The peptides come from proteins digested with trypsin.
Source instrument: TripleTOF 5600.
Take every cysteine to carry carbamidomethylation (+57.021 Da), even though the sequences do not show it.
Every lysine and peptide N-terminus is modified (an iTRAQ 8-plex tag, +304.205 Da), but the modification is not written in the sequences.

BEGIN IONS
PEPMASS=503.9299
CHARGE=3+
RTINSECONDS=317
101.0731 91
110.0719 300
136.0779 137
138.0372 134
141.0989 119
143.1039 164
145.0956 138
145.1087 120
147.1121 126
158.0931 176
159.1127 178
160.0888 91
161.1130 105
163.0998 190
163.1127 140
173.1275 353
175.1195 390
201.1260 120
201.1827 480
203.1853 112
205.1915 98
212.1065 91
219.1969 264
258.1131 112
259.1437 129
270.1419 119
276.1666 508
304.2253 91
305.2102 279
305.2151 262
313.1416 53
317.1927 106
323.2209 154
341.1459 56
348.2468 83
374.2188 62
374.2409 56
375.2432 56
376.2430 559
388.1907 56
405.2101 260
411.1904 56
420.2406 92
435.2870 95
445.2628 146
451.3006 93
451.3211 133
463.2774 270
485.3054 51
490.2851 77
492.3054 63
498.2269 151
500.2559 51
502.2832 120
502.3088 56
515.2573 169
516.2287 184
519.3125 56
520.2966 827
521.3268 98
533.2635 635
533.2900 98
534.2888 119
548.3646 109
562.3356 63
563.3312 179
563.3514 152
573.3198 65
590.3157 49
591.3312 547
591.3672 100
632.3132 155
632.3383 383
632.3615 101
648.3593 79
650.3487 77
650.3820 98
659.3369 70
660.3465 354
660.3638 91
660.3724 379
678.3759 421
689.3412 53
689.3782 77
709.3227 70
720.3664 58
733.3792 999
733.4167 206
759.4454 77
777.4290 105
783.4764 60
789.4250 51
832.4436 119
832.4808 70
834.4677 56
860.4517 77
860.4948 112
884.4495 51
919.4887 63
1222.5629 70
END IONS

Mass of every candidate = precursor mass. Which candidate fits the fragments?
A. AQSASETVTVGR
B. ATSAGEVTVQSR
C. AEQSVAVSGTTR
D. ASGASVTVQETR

D, ASGASVTVQETR.

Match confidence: 0.99
Fragment annotation: 158.0931 y1-NH3+; 175.1195 y1+; 259.1437 y2-NH3+; 276.1666 y2+; 305.2102 whole tag; 348.2468 a1+; 376.2430 b1+; 405.2101 y3+; 435.2870 a2+; 445.2628 b2-H2O+; 463.2774 b2+; 492.3054 a3+; 502.2832 b3-H2O+; 515.2573 y4-H2O+; 516.2287 y4-NH3+; 520.2966 b3+; 533.2635 y4+; 573.3198 b4-H2O+; 591.3312 b4+; 632.3383 y5+; 660.3638 b5-H2O+; 678.3759 b5+; 733.3792 y6+; 759.4454 b6-H2O+; 777.4290 b6+; 832.4436 y7+; 860.4948 b7-H2O+; 919.4887 y8+